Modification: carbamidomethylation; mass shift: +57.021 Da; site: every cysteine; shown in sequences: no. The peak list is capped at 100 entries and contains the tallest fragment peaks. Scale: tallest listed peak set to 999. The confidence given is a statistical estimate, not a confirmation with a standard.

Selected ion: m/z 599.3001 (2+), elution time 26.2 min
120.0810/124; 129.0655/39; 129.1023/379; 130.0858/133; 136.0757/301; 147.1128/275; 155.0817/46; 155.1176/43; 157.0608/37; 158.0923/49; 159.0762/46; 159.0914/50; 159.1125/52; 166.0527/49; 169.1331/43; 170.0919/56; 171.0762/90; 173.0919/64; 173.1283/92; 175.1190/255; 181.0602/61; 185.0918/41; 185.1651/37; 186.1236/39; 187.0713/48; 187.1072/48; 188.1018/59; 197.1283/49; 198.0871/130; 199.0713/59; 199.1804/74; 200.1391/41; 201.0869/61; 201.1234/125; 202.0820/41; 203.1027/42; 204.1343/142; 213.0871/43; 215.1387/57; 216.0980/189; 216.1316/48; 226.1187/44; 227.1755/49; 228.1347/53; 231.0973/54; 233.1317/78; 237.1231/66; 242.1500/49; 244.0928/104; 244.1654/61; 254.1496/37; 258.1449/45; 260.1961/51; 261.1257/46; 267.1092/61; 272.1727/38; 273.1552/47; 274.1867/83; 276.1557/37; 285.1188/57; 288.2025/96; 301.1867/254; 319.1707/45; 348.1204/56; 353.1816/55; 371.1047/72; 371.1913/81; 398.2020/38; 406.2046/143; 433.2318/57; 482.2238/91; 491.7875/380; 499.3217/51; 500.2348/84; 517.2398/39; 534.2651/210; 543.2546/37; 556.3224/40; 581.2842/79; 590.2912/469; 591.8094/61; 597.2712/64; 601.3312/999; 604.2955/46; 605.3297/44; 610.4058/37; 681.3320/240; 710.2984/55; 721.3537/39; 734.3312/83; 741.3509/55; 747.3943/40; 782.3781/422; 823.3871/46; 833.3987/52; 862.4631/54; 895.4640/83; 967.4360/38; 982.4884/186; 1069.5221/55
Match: QSSITFQSGSR [almost certain, 99%]
Modifications: none
Mass error: +5.9 ppm
Intensity explained: 30%
Backbone bonds with an ion: 9 of 10
Source protein: Keratin, type II cytoskeletal 75 (KRT75, O95678)
Residues: 4-14
Residues whose order the peaks leave open: G9-S10
Matched peaks: prec-H2O++ 590.2912, y7 782.3781, y1 175.1190, y6 681.3320, y5 534.2651, b2 216.0980, y9 982.4884, y4 406.2046, b2-H2O 198.0871, imm. F 120.0810, b5-NH3 500.2348, y8 895.4640, b2-NH3 199.0713, a2 188.1018, b3-H2O 285.1188, y10 1069.5221, y1-NH3 158.0923, y3 319.1707, y5-NH3 517.2398, b4-H2O 398.2020

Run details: Species of origin: Homo sapiens. The sample: strain: SUM159; material: cancer cells; resistance: MZ1-resistant; extract: total proteome. Enzyme: trypsin. Precursor fragmentation: HCD.